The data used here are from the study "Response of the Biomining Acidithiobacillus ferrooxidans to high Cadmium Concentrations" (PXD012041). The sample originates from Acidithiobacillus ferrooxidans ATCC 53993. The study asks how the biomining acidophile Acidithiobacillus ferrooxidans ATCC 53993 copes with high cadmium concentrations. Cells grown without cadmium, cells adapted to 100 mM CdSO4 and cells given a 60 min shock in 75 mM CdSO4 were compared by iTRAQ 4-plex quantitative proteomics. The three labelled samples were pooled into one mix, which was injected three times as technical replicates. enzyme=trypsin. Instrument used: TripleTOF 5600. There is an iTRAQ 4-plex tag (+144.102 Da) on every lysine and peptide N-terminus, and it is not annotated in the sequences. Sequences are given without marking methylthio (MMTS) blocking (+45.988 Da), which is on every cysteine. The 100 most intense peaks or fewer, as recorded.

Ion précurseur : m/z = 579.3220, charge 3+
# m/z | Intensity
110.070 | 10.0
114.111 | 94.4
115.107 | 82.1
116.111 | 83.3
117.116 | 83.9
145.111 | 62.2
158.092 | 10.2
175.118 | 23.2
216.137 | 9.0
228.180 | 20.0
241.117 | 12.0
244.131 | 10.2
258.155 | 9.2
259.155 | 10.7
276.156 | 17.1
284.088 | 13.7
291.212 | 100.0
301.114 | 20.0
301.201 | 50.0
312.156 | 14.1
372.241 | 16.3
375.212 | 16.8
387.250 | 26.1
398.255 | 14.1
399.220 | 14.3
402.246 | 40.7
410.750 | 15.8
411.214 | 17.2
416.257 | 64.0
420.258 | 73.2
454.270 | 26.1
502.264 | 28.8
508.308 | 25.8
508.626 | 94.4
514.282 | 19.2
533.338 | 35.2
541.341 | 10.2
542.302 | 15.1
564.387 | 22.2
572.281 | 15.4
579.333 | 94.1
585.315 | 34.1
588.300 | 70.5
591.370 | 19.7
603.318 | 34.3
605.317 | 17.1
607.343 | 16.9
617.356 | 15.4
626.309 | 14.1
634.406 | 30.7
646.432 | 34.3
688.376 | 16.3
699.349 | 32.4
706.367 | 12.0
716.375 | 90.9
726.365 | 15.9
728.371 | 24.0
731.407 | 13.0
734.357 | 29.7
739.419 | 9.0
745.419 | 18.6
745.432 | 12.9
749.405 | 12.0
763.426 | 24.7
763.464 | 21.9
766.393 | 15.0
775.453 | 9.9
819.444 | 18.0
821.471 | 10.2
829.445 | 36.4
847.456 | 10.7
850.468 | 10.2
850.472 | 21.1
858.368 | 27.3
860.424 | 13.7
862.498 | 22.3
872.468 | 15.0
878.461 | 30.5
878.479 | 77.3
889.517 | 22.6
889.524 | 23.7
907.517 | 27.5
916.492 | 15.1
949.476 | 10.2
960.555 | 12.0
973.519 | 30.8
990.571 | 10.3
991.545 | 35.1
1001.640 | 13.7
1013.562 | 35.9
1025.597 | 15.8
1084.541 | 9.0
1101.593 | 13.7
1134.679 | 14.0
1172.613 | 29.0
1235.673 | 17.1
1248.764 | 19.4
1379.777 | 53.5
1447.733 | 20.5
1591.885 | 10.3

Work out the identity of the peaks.
- 175.118: y1 +R
- 416.257: y3 +QL
- 588.300: y5 +GD
- 716.375: y6 +Q
- 829.445: y7 +I
- 916.492: y8 +S
- 973.519: y9 +G
- 1172.613: y11 +AQ
- 763.464: b4
- 410.750: b5++ +G
- 907.517: b6 +S
- 454.270: b6++
- 158.092: y1-NH3
- 699.349: y6-NH3
- 1084.541: y10-NH3
- 889.517: b6-H2O
- 301.114: internal-QGD
- 145.111: intact tag
- 114.111: reporter ion
- 115.107: reporter ion
- 116.111: reporter ion
- 117.116: reporter ion

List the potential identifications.
FKAQGSIQGDQLR, probability 99%